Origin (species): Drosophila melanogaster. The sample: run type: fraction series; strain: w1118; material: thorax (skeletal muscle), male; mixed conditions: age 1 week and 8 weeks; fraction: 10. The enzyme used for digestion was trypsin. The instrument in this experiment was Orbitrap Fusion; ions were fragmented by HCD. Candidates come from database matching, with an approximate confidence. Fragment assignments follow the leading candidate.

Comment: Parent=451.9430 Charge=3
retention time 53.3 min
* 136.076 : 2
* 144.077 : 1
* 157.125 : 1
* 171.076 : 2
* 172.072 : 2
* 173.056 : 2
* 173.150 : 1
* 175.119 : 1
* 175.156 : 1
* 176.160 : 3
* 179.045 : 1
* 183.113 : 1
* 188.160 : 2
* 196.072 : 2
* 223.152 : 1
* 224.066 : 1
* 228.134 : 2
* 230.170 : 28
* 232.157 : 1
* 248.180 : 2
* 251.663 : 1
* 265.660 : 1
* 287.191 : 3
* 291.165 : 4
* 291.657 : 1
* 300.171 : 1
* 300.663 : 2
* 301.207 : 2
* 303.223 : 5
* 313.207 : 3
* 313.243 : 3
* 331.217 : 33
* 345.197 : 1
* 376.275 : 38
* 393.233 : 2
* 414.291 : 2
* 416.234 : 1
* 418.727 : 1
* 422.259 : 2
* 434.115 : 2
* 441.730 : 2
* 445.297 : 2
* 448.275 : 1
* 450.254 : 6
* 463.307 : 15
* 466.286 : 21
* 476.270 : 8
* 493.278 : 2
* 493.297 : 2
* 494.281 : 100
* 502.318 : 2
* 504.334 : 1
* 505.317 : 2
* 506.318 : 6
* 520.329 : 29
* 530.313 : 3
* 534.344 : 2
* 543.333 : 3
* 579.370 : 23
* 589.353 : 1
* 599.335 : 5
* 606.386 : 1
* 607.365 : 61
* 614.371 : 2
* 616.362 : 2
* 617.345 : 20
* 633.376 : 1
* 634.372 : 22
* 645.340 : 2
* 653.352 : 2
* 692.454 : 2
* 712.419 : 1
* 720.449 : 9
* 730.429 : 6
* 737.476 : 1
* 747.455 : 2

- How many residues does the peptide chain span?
  A total of 8 residues.

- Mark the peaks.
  {"y1": 376.275, "y2": 463.307, "y2^2": 232.157, "y3": 520.329, "y4": 634.372, "y5": 747.455, "b1": 331.217, "b2": 494.281, "b3": 607.365, "b4": 720.449, "y2-18": 445.297, "y2-18^2": 223.152, "y3-18": 502.318, "y3-18^2": 251.663, "y4-18": 616.362, "y4-17": 617.345, "y5-17": 730.429, "y6-17^2": 422.259, "b2-18": 476.270, "b3-18": 589.353, "a1": 303.223, "a2": 466.286, "a3": 579.370, "a4": 692.454, "internal NG-28": 144.077, "internal NG": 172.072, "internal LN": 228.134, "imm Y": 136.076, "tag ion": 230.170}

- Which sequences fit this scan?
  [+229.1629]-TYILNGSK[+229.1629]
Reliability: 99%

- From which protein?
  glutaryl-CoA dehydrogenase (ETF) (152078_at, Q9VMC6), residues 184 to 191.

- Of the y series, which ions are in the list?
  y1, y2, y3, y4 and y5.

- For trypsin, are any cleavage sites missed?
  Missed sites: 0.

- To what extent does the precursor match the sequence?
  The theoretical m/z is 451.9429, which gives an error of +0.2 ppm.